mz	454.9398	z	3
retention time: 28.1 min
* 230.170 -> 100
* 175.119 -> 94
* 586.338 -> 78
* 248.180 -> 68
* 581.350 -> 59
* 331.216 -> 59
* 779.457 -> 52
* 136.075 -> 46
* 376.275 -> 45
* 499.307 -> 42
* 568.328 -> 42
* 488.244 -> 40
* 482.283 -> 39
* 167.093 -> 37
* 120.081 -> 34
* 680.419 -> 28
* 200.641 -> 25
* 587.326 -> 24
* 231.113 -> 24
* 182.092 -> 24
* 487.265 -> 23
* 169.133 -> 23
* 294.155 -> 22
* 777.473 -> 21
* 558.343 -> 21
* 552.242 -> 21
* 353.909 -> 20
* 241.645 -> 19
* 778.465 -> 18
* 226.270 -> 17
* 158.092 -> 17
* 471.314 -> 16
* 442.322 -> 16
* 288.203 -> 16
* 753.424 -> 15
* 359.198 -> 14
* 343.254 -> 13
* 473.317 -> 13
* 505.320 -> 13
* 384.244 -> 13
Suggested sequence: [TMT6plex]-TPASPVVH[Carbamidomethyl]IR
P(correct): 0.90
Also possible: none in contention
Mods: a TMT 6/10/11-plex tag on the N-terminus and carbamidomethylation on H8
Theoretical neutral mass: 1361.7982 Da
Mass error: -0.5 ppm
Cleavages seen: 8 of 9
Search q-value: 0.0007
Protein: Heterogeneous nuclear ribonucleoprotein L (HNRNPL, P14866)
Neutral mass: 1361.798 Da
Interpreted peaks:
175.119: y1
288.203: y2
482.283: y3
241.645: y3(2+)
581.350: y4
680.419: y5
777.473: y6
331.216: b1
499.307: b3
586.338: b4
158.092: y1-NH3
568.328: b4-H2O
471.314: a3
558.343: a4
294.155: int. VH[Carbamidomethyl]
230.170: whole tag

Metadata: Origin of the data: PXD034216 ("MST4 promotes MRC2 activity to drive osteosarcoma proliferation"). The sample was sourced from Homo sapiens. The sample: strain: SaOS-2; material: osteosarcoma cells; tmt mix: MST4 overexpression and empty vector control, three replicates each. Enzymatic digestion was performed using trypsin. Fragment spectra were generated by HCD and measured on Orbitrap Fusion.